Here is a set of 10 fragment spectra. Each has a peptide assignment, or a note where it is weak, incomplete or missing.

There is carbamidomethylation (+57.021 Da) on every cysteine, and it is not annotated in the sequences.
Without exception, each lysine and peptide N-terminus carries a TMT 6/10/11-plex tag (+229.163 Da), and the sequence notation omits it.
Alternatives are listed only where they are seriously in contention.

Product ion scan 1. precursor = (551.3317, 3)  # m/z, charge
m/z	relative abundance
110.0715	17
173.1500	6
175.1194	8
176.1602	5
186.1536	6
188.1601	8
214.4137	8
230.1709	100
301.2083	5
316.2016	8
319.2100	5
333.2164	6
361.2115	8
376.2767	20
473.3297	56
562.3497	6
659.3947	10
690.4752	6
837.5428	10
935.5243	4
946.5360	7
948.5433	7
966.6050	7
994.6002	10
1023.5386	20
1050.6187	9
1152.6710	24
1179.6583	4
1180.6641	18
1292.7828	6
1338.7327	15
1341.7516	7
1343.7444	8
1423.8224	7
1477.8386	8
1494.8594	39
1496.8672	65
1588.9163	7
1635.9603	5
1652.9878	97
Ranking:
* MKFQGEPK: 99%
PTMs: only the fixed ones
Formula: C67[13C]12H129N14[15N]3O18S
Calculated monoisotopic mass: 1650.9736 Da
Order not shown by the fragments: K2-Q4
Annotation: 230.1709 -> cleaved tag | 333.2164 -> a_1 | 361.2115 -> b_1 | 376.2767 -> y_1 | 473.3297 -> y_2 | 659.3947 -> y_4 | 690.4752 -> a_2 | 837.5428 -> a_3 | 1050.6187 -> b_5 | 1179.6583 -> b_6

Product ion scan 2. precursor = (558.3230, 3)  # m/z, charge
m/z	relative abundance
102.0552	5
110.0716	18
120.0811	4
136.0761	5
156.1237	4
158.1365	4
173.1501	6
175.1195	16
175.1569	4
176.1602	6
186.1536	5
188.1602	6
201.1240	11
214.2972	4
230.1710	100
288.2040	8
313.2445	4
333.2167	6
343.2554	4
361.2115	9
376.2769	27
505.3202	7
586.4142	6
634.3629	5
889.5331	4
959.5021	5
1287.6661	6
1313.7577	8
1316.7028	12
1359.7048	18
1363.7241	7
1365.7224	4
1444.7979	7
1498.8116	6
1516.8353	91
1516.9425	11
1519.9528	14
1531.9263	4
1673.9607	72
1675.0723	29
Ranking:
* MSSFKEEK: 90%
PTMs: only the fixed ones
Formula: C66[13C]12H128N13[15N]3O21S
Calculated monoisotopic mass: 1671.9474 Da
Order not shown by the fragments: S2-K5
Annotation: 102.0552 -> Imm-E | 120.0811 -> Imm-F | 230.1710 -> cleaved tag | 333.2167 -> a_1 | 361.2115 -> b_1 | 376.2769 -> y_1 | 505.3202 -> y_2 | 634.3629 -> y_3

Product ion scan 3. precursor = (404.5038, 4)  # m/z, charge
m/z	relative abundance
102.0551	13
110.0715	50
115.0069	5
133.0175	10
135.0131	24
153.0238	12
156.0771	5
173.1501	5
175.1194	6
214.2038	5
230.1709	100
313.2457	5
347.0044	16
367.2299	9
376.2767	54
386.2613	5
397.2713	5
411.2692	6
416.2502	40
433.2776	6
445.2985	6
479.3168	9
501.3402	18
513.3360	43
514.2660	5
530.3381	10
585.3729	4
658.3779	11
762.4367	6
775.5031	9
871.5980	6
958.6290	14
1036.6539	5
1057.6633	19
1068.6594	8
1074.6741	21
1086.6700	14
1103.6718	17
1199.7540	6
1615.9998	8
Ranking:
* WIESKHK: 99%
PTMs: only the fixed ones
Formula: C67[13C]12H126N15[15N]3O17
Calculated monoisotopic mass: 1613.9862 Da
Order not shown by the fragments: S4-K5
Annotation: 102.0551 -> Imm-E | 110.0715 -> Imm-H | 230.1709 -> cleaved tag | 376.2767 -> y_1 | 416.2502 -> b_1 | 445.2985 -> int SK | 479.3168 -> y_4^2 | 501.3402 -> a_2 | 513.3360 -> y_2 | 658.3779 -> b_3 | 1068.6594 -> y_5-H2O | 1086.6700 -> y_5 | 1199.7540 -> y_6

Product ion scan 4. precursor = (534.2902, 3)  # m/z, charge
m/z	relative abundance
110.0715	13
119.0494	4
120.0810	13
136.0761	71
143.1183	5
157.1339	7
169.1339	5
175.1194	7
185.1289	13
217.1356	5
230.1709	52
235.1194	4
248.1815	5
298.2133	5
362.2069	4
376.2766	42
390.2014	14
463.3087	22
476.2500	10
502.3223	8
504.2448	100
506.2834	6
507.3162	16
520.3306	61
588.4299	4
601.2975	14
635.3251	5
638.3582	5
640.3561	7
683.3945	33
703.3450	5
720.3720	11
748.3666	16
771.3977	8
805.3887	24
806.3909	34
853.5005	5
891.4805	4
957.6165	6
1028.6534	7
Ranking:
* CNPFGIYGSK: 99%
PTMs: only the fixed ones
Formula: C67[13C]8H115N15[15N]2O19S
Calculated monoisotopic mass: 1599.8485 Da
Order not shown by the fragments: none
Annotation: 120.0810 -> Imm-F | 136.0761 -> Imm-Y | 230.1709 -> cleaved tag | 362.2069 -> a_1 | 376.2766 -> y_1 | 390.2014 -> b_1 | 463.3087 -> y_2 | 476.2500 -> a_2 | 502.3223 -> y_3-H2O | 504.2448 -> b_2 | 520.3306 -> y_3 | 601.2975 -> b_3 | 683.3945 -> y_4 | 720.3720 -> a_4 | 748.3666 -> b_4 | 805.3887 -> b_5 | 853.5005 -> y_6

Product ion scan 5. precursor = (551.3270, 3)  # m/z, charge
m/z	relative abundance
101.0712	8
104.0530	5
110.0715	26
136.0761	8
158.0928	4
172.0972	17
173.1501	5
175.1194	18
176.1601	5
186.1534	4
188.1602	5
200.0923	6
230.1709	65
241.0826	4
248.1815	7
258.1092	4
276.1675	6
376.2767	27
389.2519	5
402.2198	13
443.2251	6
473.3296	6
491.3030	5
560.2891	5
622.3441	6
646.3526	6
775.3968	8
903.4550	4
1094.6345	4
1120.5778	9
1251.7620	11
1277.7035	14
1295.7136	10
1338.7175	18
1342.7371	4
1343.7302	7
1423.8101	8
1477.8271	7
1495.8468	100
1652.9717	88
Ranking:
* GDASLKMDK: 90%
PTMs: only the fixed ones
Formula: C63[13C]12H129N14[15N]3O21S
Calculated monoisotopic mass: 1650.9583 Da
Order not shown by the fragments: G1-D2, A3-S4, L5-K6
Annotation: 104.0530 -> Imm-M | 230.1709 -> cleaved tag | 376.2767 -> y_1 | 402.2198 -> b_2 | 491.3030 -> y_2 | 560.2891 -> b_4 | 622.3441 -> y_3

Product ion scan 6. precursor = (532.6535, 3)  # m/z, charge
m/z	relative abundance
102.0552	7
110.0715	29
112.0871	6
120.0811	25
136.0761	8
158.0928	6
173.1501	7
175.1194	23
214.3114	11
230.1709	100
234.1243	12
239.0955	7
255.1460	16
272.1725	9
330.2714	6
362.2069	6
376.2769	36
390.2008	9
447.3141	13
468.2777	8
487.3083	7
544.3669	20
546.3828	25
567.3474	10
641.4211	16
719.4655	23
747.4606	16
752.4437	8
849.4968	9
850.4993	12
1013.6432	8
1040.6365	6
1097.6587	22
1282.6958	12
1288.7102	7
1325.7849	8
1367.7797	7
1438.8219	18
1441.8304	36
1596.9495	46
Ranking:
* CKPPVGLNPR: 99%
PTMs: only the fixed ones
Formula: C65[13C]8H124N18[15N]2O17S
Calculated monoisotopic mass: 1594.9383 Da
Order not shown by the fragments: P4-V5, L7-N8
Annotation: 112.0871 -> Imm-R-NH3 | 158.0928 -> y_1-NH3 | 175.1194 -> y_1 | 230.1709 -> cleaved tag | 255.1460 -> y_2-NH3 | 272.1725 -> y_2 | 362.2069 -> a_1 | 390.2008 -> b_1 | 719.4655 -> a_2 | 747.4606 -> b_2 | 752.4437 -> y_7 | 849.4968 -> y_8 | 1040.6365 -> b_5 | 1097.6587 -> b_6

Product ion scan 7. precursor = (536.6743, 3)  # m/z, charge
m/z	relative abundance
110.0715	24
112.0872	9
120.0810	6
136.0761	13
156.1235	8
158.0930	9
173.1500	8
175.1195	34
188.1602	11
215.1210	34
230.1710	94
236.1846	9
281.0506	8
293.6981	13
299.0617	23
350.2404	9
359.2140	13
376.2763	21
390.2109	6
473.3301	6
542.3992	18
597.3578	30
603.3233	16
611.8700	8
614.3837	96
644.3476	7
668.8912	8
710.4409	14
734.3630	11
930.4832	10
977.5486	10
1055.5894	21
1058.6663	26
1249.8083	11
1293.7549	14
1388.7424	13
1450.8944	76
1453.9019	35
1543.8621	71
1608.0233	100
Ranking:
* EAANFKLK: 90%
PTMs: only the fixed ones
Formula: C66[13C]12H129N14[15N]3O18
Calculated monoisotopic mass: 1607.0015 Da
Order not shown by the fragments: A2-L7
Annotation: 120.0810 -> Imm-F | 230.1710 -> cleaved tag | 359.2140 -> b_1 | 376.2763 -> y_1 | 1249.8083 -> y_7

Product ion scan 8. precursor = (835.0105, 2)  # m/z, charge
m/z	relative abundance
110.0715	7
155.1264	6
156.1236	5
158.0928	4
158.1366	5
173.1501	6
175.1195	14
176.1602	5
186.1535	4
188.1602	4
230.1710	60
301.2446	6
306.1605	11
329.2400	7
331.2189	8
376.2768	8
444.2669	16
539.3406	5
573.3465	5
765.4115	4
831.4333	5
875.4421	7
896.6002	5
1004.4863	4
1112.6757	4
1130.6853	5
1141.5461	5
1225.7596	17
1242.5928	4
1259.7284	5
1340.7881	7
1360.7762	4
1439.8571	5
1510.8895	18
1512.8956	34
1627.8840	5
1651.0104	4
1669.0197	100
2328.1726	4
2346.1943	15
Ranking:
* VDLSEKYK: 99%
PTMs: only the fixed ones
Formula: C68[13C]12H132N13[15N]3O21
Calculated monoisotopic mass: 1668.0067 Da
Order not shown by the fragments: S4-E5
Annotation: 230.1710 -> cleaved tag | 301.2446 -> a_1 | 329.2400 -> b_1 | 376.2768 -> y_1 | 444.2669 -> b_2 | 539.3406 -> y_2 | 896.6002 -> y_3 | 1112.6757 -> y_5 | 1130.6853 -> b_6 | 1225.7596 -> y_6 | 1340.7881 -> y_7 | 1669.0197 -> parent

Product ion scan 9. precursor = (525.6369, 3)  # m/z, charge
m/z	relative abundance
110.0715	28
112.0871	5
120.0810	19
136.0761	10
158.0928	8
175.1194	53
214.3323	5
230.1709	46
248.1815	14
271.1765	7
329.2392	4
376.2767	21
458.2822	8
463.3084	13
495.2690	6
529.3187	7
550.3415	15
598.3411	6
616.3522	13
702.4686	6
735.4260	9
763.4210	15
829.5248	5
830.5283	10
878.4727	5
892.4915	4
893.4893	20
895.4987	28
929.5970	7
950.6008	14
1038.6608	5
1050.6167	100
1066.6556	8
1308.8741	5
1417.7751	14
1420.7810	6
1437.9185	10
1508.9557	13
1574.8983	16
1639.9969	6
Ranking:
* SFTSLYKDR: 60%
* PTMRRTVSEIR: 5%
Annotation for the leading candidate: 112.0871 -> Imm-R-NH3 | 120.0810 -> Imm-F | 136.0761 -> Imm-Y | 158.0928 -> y_1-NH3 | 175.1194 -> y_1 | 230.1709 -> cleaved tag | 1574.8983 -> parent

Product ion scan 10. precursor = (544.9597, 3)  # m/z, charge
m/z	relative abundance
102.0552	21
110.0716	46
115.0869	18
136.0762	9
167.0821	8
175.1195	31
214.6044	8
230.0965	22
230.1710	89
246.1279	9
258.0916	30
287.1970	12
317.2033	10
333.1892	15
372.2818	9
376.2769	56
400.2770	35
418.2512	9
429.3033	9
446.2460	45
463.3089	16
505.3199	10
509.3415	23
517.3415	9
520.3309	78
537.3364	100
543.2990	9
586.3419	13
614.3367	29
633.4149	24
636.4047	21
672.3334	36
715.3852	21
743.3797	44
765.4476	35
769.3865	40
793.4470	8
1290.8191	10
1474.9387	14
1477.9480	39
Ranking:
* SEPAEPCIGSK: 99%
PTMs: only the fixed ones
Formula: C64[13C]8H119N15[15N]2O23S
Calculated monoisotopic mass: 1631.8595 Da
Order not shown by the fragments: none
Annotation: 102.0552 -> Imm-E | 230.1710 -> cleaved tag | 317.2033 -> b_1 | 376.2769 -> y_1 | 418.2512 -> a_2 | 446.2460 -> b_2 | 463.3089 -> y_2 | 520.3309 -> y_3 | 543.2990 -> b_3 | 586.3419 -> a_4 | 614.3367 -> b_4 | 633.4149 -> y_4 | 715.3852 -> a_5 | 743.3797 -> b_5 | 793.4470 -> y_5

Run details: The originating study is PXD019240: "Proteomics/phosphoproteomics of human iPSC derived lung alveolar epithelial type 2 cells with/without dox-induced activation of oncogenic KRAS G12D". Species: Homo sapiens. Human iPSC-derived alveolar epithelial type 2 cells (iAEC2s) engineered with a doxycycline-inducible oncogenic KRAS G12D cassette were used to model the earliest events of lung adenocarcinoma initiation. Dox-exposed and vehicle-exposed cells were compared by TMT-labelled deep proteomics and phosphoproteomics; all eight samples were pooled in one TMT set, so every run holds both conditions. Digest: trypsin. MS instrument: Q Exactive HF-X. Fragment peaks have been charge-reduced to 1+ wherever their charge could be determined.